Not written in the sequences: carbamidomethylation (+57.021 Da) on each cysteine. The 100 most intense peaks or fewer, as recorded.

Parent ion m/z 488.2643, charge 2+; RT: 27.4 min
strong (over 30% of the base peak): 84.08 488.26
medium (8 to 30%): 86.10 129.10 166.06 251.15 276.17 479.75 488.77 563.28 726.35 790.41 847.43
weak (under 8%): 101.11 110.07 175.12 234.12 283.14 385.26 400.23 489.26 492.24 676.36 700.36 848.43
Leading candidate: KGNIASETR (0.99)
Calculated monoisotopic mass: 974.5145 Da; Error: -0.5 ppm; Intensity explained: 76%; Cleavages seen: 7 of 8; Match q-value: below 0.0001; From protein: Dihydroorotase-like protein (pyrC', Q88D29); Protein positions: 72-80; Organism: Pseudomonas putida
Fragment ions: [(488.26, "prec^2+"), (84.08, "immonium K-NH3"), (847.43, "y8"), (488.77, "prec^2+ isotope"), (276.17, "y2"), (563.28, "y5"), (479.75, "prec-NH3^2+"), (790.41, "y7"), (86.10, "immonium L/I"), (492.24, "y4"), (283.14, "b3-NH3"), (676.36, "y6"), (848.43, "y8 isotope"), (700.36, "b7"), (175.12, "y1"), (101.11, "a1")]

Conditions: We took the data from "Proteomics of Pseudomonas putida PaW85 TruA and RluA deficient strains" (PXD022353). The sample was sourced from Pseudomonas putida KT2440. Experimental condition: strain: PaW85 (KT2440 isogenic); material: whole cells; genotype: wild type; medium: M9 glucose + casamino acids; time: mid-log phase. Digestion enzyme: trypsin. Instrument used: LTQ Orbitrap XL.